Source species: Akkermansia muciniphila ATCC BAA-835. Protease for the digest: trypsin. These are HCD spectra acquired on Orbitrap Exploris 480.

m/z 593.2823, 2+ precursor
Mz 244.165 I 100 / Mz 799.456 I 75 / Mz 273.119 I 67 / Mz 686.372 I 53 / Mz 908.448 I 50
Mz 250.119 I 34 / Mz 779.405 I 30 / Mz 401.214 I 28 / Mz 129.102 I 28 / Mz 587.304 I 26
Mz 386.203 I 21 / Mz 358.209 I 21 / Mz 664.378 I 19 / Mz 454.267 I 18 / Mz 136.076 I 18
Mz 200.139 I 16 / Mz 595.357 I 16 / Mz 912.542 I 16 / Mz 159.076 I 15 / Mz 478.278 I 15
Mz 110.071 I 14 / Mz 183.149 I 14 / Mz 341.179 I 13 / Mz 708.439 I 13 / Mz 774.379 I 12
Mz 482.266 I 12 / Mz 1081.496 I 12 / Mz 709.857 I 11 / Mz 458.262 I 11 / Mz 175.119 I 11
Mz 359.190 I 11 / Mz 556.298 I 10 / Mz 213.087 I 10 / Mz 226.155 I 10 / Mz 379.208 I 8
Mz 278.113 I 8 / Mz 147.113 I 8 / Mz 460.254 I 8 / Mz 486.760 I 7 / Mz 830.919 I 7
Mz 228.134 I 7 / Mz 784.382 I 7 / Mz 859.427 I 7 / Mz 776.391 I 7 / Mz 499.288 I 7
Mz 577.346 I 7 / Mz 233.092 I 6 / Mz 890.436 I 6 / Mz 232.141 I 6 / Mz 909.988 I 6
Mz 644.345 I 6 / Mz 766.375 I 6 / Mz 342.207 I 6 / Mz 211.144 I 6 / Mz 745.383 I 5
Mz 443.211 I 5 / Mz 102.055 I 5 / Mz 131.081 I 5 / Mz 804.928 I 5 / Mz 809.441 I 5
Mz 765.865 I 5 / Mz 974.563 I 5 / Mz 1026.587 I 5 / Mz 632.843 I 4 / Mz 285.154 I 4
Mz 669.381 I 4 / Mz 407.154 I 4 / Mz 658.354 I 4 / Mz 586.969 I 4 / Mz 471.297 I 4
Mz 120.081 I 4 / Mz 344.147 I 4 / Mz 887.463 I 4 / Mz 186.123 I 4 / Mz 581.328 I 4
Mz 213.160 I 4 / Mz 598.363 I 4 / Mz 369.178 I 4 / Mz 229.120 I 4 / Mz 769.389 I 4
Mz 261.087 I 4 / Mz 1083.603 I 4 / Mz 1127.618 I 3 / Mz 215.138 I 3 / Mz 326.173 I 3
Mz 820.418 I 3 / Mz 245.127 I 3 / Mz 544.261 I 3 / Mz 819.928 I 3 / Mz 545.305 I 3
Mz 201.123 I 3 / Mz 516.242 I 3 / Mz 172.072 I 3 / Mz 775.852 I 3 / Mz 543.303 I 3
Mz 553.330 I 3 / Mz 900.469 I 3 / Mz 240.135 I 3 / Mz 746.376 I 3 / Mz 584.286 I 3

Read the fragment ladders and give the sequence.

The precursor m/z of 593.2823 at charge 2+ translates to a neutral mass of 1184.550 Da.

The y-ion series, read from the C-terminus, with a start of 19.018 (water plus a proton):
y1 175.119: +156.101 = R
y2 232.141: +57.022 = G
y3 379.208: +147.067 = F
y4 478.278: +99.070 = V
y5 577.346: +99.068 = V
y6 664.378: +87.032 = S
y7 779.405: +115.027 = D
y8 908.448: +129.043 = E
The last y ion falls 277.11 short of MH+, which corresponds to possibly N + Y

b-ion series, N-terminus onward, starting at 1.007 (a proton):
b2 278.113: +277.106 = possibly N + Y
b3 407.154: +129.041 = E

What the steps support is <277.106>EDSVVFGR; they leave the rest open.

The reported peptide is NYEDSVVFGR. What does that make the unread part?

NY weighs 277.106, for the gap of 277.106.
The whole peptide comes to 1184.546 Da, against 1184.550 measured.

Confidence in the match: very high, 99%
Assignments: y1 175.119 | y2 232.141 | y3 379.208 | y4 478.278 | y5 577.346 | y6 664.378 | y7 779.405 | y8 908.448 | b2 278.113 | b3 407.154 | y8-H2O 890.436 | b2-NH3 261.087 | a2 250.119 | immonium E 102.055 | immonium F 120.081 | immonium Y 136.076
Probable co-eluting peptide: TGNILVEVDPK/2 at m/z 592.83, with y1 147.113 | b2 159.076 | y2 244.165 | b3 273.119 | y3 359.190 | b4 386.203 | y4 458.262 | b5 499.288 | y5 587.304 | y6 686.372 | y7 799.456 | y8 912.542 | y9 1026.587 | y10 1083.603